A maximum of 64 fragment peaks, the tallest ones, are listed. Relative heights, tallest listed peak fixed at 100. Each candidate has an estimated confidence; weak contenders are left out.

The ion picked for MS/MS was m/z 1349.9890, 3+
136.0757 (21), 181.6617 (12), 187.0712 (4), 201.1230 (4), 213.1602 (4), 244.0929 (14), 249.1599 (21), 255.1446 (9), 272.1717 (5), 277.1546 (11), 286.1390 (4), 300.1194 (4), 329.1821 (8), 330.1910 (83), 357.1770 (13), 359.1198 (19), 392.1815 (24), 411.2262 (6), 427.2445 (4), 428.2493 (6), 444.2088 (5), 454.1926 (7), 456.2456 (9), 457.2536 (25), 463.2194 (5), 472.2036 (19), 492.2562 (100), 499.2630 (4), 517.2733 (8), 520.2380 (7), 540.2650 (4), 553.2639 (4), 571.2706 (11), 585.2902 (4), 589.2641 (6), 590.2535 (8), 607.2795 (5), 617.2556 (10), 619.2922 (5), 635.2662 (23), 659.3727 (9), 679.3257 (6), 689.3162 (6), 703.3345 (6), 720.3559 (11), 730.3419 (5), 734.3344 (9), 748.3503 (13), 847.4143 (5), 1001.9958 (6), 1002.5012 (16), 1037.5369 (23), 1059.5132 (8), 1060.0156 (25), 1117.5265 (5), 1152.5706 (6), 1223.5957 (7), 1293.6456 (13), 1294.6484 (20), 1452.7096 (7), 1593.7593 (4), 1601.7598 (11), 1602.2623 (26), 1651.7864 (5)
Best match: YLDAGDLVPSDLTNELVDDRLNNPDAANGFILDGYPR
Estimated probability: 90%
Molecular formula: C177H271N47O62 | Calculated monoisotopic mass: 4046.9498 Da | Share of listed intensity explained: 58% | Bond coverage: 15 of 36 | Organism: Mycobacterium tuberculosis | Order not shown by the fragments: Y1-L2, P9-D18, R20-D25, A26-N28, G29-I31, G34-Y35, P36-R37
Labelled peaks: 272.17 y2+; 492.26 y4+; 607.28 y5+; 720.36 y6+; 1037.54 y9+; 1293.65 y12+; 1002.00 y18++; 1059.51 y19++; 277.15 b2+; 392.18 b3+; 463.22 b4+; 520.24 b5+; 635.27 b6+; 748.35 b7+; 847.41 b8+; 255.14 y2-NH3+; 589.26 y5-H2O+; 590.25 y5-NH3+; 703.33 y6-NH3+; 1601.76 y15-H2O+; 617.26 b6-H2O+; 730.34 b7-H2O+; 249.16 a2+; 187.07 int(DA); 213.16 int(LV); 244.09 int(NE); 286.14 int(GDL); 300.12 int(PSD); 329.18 int(LTN); 357.18 int(NEL); 359.12 int(DAGD); 444.21 int(DLTN); 456.25 int(NELV); 499.26 int(DRLN); 136.08 immonium Y; 1294.65 y12+ isotope

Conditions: The sample was sourced from Mycobacterium tuberculosis H37Rv. The proteins had been digested by trypsin. Instrument: Orbitrap Eclipse.